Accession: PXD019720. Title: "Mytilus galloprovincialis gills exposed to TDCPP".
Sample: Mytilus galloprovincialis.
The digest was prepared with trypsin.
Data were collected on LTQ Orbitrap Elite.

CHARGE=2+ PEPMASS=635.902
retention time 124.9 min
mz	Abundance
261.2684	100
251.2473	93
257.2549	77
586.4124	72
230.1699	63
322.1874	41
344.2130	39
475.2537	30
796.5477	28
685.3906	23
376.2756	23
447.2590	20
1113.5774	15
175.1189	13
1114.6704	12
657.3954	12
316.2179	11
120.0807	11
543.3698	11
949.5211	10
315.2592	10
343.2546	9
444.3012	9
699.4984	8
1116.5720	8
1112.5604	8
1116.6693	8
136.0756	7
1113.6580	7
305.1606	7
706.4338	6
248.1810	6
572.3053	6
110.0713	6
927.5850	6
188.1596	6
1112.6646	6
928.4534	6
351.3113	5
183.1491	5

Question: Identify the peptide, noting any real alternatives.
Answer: [TMT6plex]-NMPLPLK[TMT6plex], 99%

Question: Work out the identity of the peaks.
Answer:
| m/z | ion |
|---|---|
| 230.1699 | whole tag |
| 316.2179 | a1 |
| 344.2130 | b1 |
| 376.2756 | y1 |
| 447.2590 | a2 |
| 475.2537 | b2 |
| 572.3053 | b3 |
| 586.4124 | y3 |
| 657.3954 | a4 |
| 685.3906 | b4 |
| 699.4984 | y4 |
| 796.5477 | y5 |
| 927.5850 | y6 |
Probably mixed in: [TMT6plex]-ITVYAGDFR, charge 2, m/z 635.85; its peaks: y1 175.1189, y2 322.1874, b2 444.3012, b3 543.3698, b4 706.4338, y8 928.4534, b7 949.5211